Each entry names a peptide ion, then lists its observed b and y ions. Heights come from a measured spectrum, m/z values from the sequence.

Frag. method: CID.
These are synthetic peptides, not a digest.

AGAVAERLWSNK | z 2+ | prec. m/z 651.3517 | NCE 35
200.1030 12 b3
261.1557 12 y2
299.1714 6 b4
348.1878 47 y3
502.2696 18 y8^2
534.2671 41 y4
551.8038 41 y9^2
578.2989 6 b11^2
587.3224 100 y10^2
615.8331 18 y11^2
768.4363 53 b8
803.4523 24 y6
932.4948 29 y7
954.5156 100 b9
1003.5320 53 y8
1041.5476 35 b10
1102.6003 6 y9
1155.5906 35 b11
1173.6375 18 y10

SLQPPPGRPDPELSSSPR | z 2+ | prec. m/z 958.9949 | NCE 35
646.3519 7 y6
794.9075 11 y15^2
833.4628 2 b8
872.4472 98 y8
1045.5425 100 b10
1084.5270 2 y10
1271.6378 5 b12

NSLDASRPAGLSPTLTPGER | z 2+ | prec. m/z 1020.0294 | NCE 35
458.2358 6 y4
541.7831 2 b11^2
559.2834 3 y5
672.3675 2 y6
744.3635 8 b7
769.9179 3 y15^2
773.4152 1 y7
805.4365 100 y16^2
862.9500 5 y17^2
870.4680 6 y8
912.4534 3 b9
919.4919 2 y18^2
957.5000 6 y9
963.0080 3 y19^2
969.4749 2 b10
1070.5841 2 y10
1082.5588 3 b11
1127.6055 3 y11
1169.5909 4 b12
1295.6954 26 y13
1367.6914 1 b14
1480.7754 3 b15
1538.8285 2 y15
1581.8231 7 b16
1864.9399 5 b19

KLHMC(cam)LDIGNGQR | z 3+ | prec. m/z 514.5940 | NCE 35
175.1190 12 y1
237.6246 3 y4^2
242.1863 6 b2
266.1353 2 y5^2
303.1775 6 y2
322.6774 11 y6^2
335.6618 6 b5^2
360.1990 18 y3
379.2452 9 b3
380.1908 5 y7^2
392.2039 27 b6^2
436.7329 5 y8^2
449.7173 76 b7^2
474.2419 25 y4
506.2593 81 b8^2
510.2857 3 b4
531.2634 100 y5
534.7701 18 b9^2
582.2684 13 y10^2
591.7916 8 b10^2
620.3022 20 b11^2
644.3475 31 y6
650.7979 13 y11^2
670.3163 9 b5
684.3315 5 b12^2
707.3399 61 y12^2
759.3744 16 y7
783.4004 4 b6
872.4584 4 y8
898.4274 16 b7
1011.5114 2 b8
1068.5328 1 b9

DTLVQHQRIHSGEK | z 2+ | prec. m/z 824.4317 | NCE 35
330.1660 7 b3
333.1768 7 y3
411.7089 4 b7^2
420.2089 24 y4
429.2344 8 b4
489.7594 3 b8^2
546.2889 6 y9^2
557.2930 22 b5
610.3182 7 y10^2
614.8309 14 b10^2
658.3469 11 b11^2
659.8524 15 y11^2
670.3519 13 y6
686.8577 7 b12^2
694.3519 22 b6
716.3944 9 y12^2
751.3790 98 b13^2
766.9182 100 y13^2
954.5115 21 y8
978.5115 21 b8
1091.5956 64 b9
1219.6290 17 y10
1228.6545 35 b10
1315.6865 4 b11
1318.6975 3 y11

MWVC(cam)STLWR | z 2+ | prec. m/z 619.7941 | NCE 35
288.1686 2 y4^2
318.1271 44 b2
361.1983 14 y2
417.1955 16 b3
461.2342 5 y7^2
474.2823 8 y3
554.2739 11 y8^2
575.3300 12 y4
577.2261 9 b4
662.3621 25 y5
664.2582 3 b5
765.3058 3 b6
822.3927 71 y6
878.3899 7 b7
921.4611 100 y7
1064.4692 4 b8
1107.5404 7 y8

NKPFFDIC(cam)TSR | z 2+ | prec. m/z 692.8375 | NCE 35
243.1452 4 b2
487.2664 2 b4
523.2293 3 y4
571.7686 15 y9^2
634.3348 4 b5
635.8161 5 y10^2
636.3134 10 y5
749.3617 4 b6
751.3403 5 y6
862.4457 1 b7
898.4088 6 y7
1045.4772 4 y8
1142.5299 100 y9

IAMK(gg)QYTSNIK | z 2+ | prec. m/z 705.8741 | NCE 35
260.1969 4 y2
316.1689 1 b3
374.2398 10 y3
427.2243 1 y7^2
461.2718 16 y4
519.2579 2 b8^2
548.2933 24 y8^2
558.3068 15 b4
562.3195 22 y5
576.2793 1 b9^2
613.8135 100 y9^2
632.8214 4 b10^2
649.3321 45 y10^2
686.3654 13 b5
725.3828 26 y6
849.4287 11 b6
853.4414 40 y7
950.4764 12 b7
1037.5084 4 b8
1095.5793 13 y8
1151.5514 5 b9
1226.6198 6 y9
1264.6354 10 b10

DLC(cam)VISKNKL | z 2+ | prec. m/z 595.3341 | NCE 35
229.1183 16 b2
260.1969 23 y2
374.2398 19 y3
389.1489 85 b3
401.2633 3 y7^2
465.7393 3 b8^2
481.2786 95 y8^2
488.2173 61 b4
502.3347 19 y4
529.7868 32 b9^2
537.8206 92 y9^2
589.3668 43 y5
601.3014 12 b5
688.3334 12 b6
702.4509 100 y6
801.5193 58 y7
816.4284 5 b7
930.4713 32 b8
961.5499 27 y8
1058.5663 8 b9

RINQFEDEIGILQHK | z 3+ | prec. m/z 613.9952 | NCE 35
263.1608 1 y4^2
270.1924 2 b2
284.1717 7 y2
319.7029 3 y5^2
348.2136 13 y6^2
384.2354 3 b3
394.7061 9 b6^2
404.7556 10 y7^2
412.2303 8 y3
452.2196 5 b7^2
469.2769 6 y8^2
512.2939 20 b4
516.7409 7 b8^2
525.3143 32 y4
526.7904 14 y9^2
573.2829 7 b9^2
591.3117 3 y10^2
601.7936 15 b10^2
638.3984 14 y5
658.3357 6 b11^2
659.3624 16 b5
664.8459 1 y11^2
695.4199 100 y6
714.8777 3 b12^2
788.4050 20 b6
808.5040 16 y7
842.4387 2 y14^2
847.4365 15 b14^2
903.4319 18 b7
937.5466 3 y8
1032.4745 44 b8
1052.5735 5 y9
1145.5586 8 b9
1181.6161 1 y10
1202.5801 11 b10
1315.6641 2 b11

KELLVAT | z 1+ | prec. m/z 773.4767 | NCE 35
258.1448 11 b2
371.2289 9 b3
484.3130 21 b4
516.3392 2 y5
583.3813 100 b5
645.3818 2 y6
654.4185 96 b6

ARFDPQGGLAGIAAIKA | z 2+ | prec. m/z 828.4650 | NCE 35
331.2340 3 y3
375.2139 2 b3
402.2711 4 y4
471.7432 1 b9^2
473.3082 7 y5
490.2408 84 b4
507.2618 3 b10^2
535.7725 10 b11^2
583.8482 4 y13^2
586.3923 1 y6
592.3146 16 b12^2
627.8331 36 b13^2
643.4138 5 y7
663.3517 50 b14^2
714.4509 4 y8
715.3522 7 b6
719.8937 16 b15^2
772.3737 3 b7
783.9412 10 b16^2
792.9465 11 y16^2
884.5564 1 y10
941.5778 3 y11
942.4792 10 b9
1013.5163 12 b10
1070.5377 10 b11
1166.6892 100 y13
1183.6218 16 b12
1254.6589 15 b13
1325.6960 30 b14
1428.7845 2 y15
1438.7802 47 b15

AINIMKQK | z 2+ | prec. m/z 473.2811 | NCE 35
147.1128 7 y1
185.1284 22 b2
275.1714 12 y2
299.1714 41 b3
324.1991 2 y5^2
381.2206 100 y6^2
400.2284 2 b7^2
403.2664 22 y3
412.2554 17 b4
437.7626 20 y7^2
534.3068 67 y4
543.2960 23 b5
647.3909 32 y5
671.3909 14 b6
761.4338 99 y6
799.4495 33 b7

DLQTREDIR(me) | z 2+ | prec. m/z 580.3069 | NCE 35
189.1346 5 y1
229.1183 1 b2
302.2187 94 y2
417.2456 1 y3
522.7935 26 y8^2
614.3256 1 b5
743.3682 12 b6
858.3952 100 b7
971.4792 3 b8